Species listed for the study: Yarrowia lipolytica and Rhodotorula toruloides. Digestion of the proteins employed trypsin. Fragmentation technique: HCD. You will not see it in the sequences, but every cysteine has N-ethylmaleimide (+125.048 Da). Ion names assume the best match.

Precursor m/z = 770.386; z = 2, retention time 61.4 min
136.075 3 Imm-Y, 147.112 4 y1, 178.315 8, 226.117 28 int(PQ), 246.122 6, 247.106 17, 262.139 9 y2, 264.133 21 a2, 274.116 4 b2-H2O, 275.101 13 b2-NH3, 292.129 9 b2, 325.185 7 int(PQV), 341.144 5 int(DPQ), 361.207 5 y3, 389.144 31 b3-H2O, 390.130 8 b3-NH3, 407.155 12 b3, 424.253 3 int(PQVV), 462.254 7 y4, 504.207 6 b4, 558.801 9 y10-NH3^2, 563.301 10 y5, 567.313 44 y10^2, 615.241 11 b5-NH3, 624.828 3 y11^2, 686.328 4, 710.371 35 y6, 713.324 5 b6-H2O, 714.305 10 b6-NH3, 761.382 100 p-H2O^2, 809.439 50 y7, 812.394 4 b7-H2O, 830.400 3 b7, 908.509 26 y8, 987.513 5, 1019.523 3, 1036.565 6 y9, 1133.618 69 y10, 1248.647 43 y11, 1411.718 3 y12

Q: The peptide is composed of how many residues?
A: Residues: 13.

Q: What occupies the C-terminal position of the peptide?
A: K, that is, lysine.

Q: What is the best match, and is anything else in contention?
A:
#1 QYDPQVVFTTVDK, secure, 99%

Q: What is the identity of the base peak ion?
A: The annotation at m/z 761.382 is p-H2O^2, which stands for the whole peptide after loss of water.

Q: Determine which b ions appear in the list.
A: b2, b3, b4 and b7.

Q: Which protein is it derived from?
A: Kinetochore protein NDC80 (RHTO0S_06e07602g, A0A061AWF2, Rhodotorula toruloides), residues 234 to 246; it is shared, with other genes numbering 1.